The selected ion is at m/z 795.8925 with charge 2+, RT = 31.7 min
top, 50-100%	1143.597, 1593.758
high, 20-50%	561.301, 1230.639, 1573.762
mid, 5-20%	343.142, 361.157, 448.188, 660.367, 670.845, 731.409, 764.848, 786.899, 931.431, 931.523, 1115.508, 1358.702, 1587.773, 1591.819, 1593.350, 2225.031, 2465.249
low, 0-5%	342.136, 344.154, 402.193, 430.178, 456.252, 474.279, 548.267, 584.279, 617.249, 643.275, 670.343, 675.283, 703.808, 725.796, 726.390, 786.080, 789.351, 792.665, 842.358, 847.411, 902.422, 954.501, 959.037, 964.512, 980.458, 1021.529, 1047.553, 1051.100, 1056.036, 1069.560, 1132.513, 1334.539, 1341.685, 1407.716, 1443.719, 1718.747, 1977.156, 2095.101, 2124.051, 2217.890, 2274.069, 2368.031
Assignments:
- 343.142: b3-H2O
- 344.154: y3-NH3
- 361.157: b3
- 430.178: b4-H2O
- 448.188: b4
- 456.252: y4-H2O
- 561.301: y5
- 660.367: y6
- 670.845: y13-H2O²⁺
- 731.409: y7
- 786.899: precursor-H2O²⁺
- 931.431: b9
- 931.523: y9
- 1143.597: y11
- 1230.639: y12
- 1341.685: y13-NH3
- 1358.702: y13
Putative peptide: MTQSPDSLAVSLGER
Reliability: 0.99
Theoretical neutral mass: 1589.7719 Da
Intensity explained: 46%
Observed mass: 1589.770 Da
Specificity: one end was not made by the enzyme
Order taken from the database: M1-T2, P5-D6, S7-L8, S11-R15

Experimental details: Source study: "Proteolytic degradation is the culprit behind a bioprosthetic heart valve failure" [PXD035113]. The sample comes from Homo sapiens. The proteins had been digested by trypsin. Which instrument? maXis.